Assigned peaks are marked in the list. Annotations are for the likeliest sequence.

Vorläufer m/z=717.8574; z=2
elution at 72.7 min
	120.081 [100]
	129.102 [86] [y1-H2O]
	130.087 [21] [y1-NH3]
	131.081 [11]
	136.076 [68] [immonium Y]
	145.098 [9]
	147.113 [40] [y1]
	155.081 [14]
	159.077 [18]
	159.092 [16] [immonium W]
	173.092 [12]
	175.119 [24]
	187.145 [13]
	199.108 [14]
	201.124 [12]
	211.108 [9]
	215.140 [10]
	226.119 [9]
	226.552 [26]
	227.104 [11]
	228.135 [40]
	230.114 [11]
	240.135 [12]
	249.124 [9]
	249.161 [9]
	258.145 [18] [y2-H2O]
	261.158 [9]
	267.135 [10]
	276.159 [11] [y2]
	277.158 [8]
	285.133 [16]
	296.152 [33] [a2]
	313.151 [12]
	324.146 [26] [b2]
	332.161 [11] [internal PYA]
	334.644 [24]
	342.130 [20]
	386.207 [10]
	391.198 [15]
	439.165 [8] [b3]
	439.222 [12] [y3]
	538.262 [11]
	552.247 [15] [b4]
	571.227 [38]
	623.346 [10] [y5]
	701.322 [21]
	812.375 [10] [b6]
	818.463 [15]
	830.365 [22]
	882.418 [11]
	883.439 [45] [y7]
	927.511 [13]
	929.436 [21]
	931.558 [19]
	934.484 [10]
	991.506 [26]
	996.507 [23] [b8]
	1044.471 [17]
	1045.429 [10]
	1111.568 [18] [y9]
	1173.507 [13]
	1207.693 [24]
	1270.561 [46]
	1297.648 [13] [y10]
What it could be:
* HWDLPYALYEK (99%)
Theoretical neutral mass: 1433.6980 Da
Share of listed intensity explained: 37%
Bond coverage: 8 of 10
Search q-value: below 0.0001
Protein's organism: Fervidobacterium pennivorans
Termini: one end was not made by the enzyme
Order not shown by the fragments: P5-Y6, A7-L8

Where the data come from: Derived from Fervidobacterium pennivorans DSM 9078. Recorded for this sample: strain: DSM 9078; genome: CP003260. Digest: trypsin. Recorded on Orbitrap Exploris 480.